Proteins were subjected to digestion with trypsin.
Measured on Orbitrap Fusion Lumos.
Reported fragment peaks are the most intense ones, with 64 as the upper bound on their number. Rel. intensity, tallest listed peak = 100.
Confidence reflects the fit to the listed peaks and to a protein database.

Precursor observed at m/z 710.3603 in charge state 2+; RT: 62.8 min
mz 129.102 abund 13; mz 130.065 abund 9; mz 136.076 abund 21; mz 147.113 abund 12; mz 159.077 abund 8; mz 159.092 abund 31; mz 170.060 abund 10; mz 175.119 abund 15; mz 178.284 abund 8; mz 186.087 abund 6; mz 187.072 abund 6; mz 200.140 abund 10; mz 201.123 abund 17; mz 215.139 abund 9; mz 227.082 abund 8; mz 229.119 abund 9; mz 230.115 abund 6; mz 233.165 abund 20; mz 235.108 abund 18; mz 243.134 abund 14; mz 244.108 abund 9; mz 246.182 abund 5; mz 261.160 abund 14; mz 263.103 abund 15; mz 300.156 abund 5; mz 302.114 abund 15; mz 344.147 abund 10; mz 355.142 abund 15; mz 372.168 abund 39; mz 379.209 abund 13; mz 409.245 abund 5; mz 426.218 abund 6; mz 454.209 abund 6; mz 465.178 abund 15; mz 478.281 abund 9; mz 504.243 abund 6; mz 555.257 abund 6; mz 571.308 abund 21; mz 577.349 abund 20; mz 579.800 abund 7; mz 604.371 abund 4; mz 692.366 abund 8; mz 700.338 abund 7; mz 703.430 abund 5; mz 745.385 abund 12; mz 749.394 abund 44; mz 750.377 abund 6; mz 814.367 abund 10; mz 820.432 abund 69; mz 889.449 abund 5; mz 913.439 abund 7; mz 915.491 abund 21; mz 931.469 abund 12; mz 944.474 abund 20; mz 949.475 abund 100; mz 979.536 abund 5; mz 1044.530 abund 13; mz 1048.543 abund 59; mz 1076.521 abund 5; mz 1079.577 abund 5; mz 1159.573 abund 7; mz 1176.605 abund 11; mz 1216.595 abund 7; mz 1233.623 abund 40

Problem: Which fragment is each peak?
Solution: 175.119 = y1; 379.209 = y3; 478.281 = y4; 577.349 = y5; 749.394 = y7; 820.432 = y8; 949.475 = y9; 1048.543 = y10; 1176.605 = y11; 1233.623 = y12; 244.108 = b2; 372.168 = b3; 931.469 = y9-H2O; 1159.573 = y11-NH3; 579.800 = y11-H2O++; 1216.595 = y12-NH3; 355.142 = b3-NH3; 454.209 = b4-NH3; 186.087 = GQ internal; 201.123 = VE-CO internal; 229.119 = VE internal; 300.156 = VEA internal; 159.092 = immonium W

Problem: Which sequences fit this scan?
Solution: WGQVEAGDVVGFR - secure

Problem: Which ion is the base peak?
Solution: The signal at m/z 949.475 corresponds to y9, namely the last 9 residues (EAGDVVGFR), charge 1+.